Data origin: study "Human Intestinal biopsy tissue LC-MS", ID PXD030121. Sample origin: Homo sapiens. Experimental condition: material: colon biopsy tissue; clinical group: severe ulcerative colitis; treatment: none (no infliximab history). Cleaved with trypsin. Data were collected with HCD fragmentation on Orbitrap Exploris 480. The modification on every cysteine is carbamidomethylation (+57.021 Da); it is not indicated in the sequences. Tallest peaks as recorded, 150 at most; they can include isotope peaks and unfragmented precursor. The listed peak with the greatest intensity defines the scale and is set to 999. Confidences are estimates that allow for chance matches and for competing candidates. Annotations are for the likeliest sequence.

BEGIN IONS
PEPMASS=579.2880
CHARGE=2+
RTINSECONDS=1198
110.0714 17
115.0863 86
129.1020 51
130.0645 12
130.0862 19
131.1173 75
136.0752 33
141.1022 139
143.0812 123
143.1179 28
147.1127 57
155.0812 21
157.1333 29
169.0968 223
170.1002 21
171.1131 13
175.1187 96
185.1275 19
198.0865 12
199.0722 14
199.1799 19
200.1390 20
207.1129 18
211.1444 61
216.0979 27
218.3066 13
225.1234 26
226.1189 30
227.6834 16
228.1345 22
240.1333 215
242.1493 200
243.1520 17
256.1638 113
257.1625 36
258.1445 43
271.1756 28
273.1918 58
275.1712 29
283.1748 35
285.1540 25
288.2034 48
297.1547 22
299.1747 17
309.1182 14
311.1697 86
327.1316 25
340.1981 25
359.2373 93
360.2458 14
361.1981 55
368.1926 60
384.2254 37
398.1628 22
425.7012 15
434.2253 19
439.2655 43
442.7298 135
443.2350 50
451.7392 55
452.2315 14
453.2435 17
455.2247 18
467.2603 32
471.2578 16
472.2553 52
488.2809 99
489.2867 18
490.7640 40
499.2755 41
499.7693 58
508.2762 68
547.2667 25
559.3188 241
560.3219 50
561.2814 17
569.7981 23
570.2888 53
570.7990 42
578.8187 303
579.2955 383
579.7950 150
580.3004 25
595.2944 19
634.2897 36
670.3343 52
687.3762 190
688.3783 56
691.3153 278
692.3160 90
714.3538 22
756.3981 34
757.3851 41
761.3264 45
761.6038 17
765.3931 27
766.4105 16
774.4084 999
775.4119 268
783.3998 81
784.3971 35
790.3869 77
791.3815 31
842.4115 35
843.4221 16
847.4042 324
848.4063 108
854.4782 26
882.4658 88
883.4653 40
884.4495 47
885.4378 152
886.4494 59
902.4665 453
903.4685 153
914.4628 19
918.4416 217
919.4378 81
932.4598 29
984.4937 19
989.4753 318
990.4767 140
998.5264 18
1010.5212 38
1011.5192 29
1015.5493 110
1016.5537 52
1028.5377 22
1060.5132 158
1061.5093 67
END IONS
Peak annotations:
y1+ 175.1187
y2+ 361.1981
y4+ 547.2667
y5+ 634.2897
y6+ 691.3153
y7+ 790.3869
y8+ 847.4042
y9+ 918.4416
y10+ 989.4753
y11+ 1060.5132
b2+ 169.0968
b3+ 240.1333
b4+ 311.1697
b5+ 368.1926
b6+ 467.2603
a2+ 141.1022
a4+ 283.1748
a5+ 340.1981
a6+ 439.2655
internal AGV 228.1345
internal AGVG 285.1540
b2+ M+1 170.1002
y6+ M+1 692.3160
y8+ M+1 848.4063
y9+ M+1 919.4378
y10+ M+1 990.4767
y11+ M+1 1061.5093
Call: PAAAGVGSGEWR, confident
Formula: C50H76N16O16
Calculated mass: 1156.5625 Da
Protein match: Ras-interacting protein 1 (RASIP1, Q5U651)
Protein positions: 211-222
Protein's organism: Homo sapiens
Order not fixed by the main ion series: G9-E10